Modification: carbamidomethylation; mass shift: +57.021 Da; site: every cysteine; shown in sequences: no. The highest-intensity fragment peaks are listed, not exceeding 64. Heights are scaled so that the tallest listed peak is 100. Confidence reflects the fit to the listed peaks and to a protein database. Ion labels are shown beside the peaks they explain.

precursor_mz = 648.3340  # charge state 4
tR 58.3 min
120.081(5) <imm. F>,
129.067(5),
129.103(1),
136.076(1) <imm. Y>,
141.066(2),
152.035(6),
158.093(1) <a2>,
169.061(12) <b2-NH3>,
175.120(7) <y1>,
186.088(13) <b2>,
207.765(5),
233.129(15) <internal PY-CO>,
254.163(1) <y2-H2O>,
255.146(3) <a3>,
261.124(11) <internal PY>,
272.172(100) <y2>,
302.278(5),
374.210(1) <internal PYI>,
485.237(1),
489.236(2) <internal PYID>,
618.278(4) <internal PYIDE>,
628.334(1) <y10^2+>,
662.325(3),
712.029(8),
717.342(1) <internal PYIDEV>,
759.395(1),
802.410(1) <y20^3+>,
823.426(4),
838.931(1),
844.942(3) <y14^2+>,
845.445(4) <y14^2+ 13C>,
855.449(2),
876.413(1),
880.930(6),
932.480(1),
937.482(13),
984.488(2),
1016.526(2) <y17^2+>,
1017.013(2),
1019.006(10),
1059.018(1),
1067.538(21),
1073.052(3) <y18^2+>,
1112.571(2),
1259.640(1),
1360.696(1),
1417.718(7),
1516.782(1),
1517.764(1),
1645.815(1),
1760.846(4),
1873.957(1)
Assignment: GQPYIDEVGTFKERIQWVGDPR
Confidence in the match: 0.90
Formula: C117H176N32O35 | Calculated mass: 2589.2976 Da | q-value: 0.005 | Protein: Myelin protein P0 (MPZ, P25189) | Location: 85-106 | Species: Homo sapiens | Observed mass: 2589.307 Da | Order not shown by the fragments: G1-Q2, P3-Y4, D6-V8, G9-K12, E13-D20

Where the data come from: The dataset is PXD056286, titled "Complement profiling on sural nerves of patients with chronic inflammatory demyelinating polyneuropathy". Sample: Homo sapiens. Proteins were cut into peptides with trypsin. Tandem mass spectra were obtained on Q Exactive HF by means of HCD fragmentation.